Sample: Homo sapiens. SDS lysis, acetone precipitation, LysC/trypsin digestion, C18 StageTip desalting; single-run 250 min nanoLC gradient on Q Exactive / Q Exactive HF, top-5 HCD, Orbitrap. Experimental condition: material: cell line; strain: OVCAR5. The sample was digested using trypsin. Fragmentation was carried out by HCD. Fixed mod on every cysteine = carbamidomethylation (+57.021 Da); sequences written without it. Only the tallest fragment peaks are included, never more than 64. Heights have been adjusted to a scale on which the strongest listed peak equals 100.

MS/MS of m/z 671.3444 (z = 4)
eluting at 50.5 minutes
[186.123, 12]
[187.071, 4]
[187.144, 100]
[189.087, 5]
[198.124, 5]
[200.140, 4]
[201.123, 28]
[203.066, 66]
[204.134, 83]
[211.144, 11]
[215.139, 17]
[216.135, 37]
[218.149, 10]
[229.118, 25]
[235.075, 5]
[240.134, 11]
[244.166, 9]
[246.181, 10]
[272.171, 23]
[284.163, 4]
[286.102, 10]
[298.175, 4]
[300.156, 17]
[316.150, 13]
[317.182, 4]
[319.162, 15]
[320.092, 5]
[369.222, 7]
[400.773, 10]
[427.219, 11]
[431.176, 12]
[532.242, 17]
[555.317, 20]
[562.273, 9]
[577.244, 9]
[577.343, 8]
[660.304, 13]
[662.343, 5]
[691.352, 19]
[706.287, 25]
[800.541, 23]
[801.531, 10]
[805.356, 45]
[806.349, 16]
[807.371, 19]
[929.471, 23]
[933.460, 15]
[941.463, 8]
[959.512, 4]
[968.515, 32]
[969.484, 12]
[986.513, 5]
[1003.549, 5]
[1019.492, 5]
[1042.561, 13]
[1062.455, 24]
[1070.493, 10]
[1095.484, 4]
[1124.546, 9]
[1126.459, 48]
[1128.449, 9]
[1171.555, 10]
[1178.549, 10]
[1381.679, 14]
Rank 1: SDLDTSKPLSEKPITHKVEEEDGK
Confidence: secure, 99%
Precursor error: +3.3 ppm
Share of listed intensity explained: 39%
Bonds covered: 12 of 23
Source protein: Solute carrier family 12 member 2 (SLC12A2, P55011)
Residues: 960-983
Species: Homo sapiens
Observed mass: 2681.348 Da
Peak identities:
204.134 → y(2)
203.066 → b(2)
805.356 → y(7)
968.515 → y(17)^2+
706.287 → y(6)
555.317 → PLSEK internal
691.352 → y(12)^2+
933.460 → y(8)
319.162 → y(3)
1381.679 → y(12)
316.150 → b(3)
186.123 → y(2)-H2O
431.176 → b(4)
427.219 → PLSE internal
1171.555 → y(10)
577.244 → y(5)
577.343 → PITHK internal
317.182 → TSK internal
298.175 → PLS internal